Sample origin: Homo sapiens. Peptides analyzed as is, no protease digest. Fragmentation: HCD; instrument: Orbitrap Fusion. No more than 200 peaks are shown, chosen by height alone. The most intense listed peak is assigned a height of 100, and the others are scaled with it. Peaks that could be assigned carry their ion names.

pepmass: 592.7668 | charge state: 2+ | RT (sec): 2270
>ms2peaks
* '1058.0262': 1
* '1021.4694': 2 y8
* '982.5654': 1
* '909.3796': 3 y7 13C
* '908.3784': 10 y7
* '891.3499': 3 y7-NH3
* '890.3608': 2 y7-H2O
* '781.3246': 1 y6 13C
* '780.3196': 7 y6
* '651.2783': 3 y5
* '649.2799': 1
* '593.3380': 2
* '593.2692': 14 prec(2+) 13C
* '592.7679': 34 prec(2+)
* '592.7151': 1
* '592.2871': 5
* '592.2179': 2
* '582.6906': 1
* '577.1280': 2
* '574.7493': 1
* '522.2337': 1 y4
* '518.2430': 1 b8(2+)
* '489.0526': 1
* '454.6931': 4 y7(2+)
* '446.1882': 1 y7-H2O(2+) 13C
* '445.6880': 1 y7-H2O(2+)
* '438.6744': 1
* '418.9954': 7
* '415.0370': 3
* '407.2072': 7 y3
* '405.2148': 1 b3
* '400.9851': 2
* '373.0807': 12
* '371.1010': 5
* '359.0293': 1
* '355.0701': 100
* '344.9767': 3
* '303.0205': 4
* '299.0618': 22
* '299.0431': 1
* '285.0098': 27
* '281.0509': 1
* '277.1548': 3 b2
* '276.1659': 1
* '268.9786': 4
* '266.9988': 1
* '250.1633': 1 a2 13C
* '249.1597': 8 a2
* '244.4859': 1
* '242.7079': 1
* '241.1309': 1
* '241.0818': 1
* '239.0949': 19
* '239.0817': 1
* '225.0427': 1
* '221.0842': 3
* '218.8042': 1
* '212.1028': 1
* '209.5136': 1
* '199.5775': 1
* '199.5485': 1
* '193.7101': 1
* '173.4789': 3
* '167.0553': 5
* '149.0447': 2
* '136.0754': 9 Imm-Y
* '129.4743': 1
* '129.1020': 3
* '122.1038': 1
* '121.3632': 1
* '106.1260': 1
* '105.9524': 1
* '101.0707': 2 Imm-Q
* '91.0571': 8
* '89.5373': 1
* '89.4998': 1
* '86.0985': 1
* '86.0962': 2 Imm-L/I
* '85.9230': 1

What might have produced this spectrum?
1. YLQEEDTRM (confidence 99%)

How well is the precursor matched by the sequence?
Compared with the calculated m/z (592.7662), the error amounts to +0.9 ppm.

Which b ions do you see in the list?
b2, b3 and b8.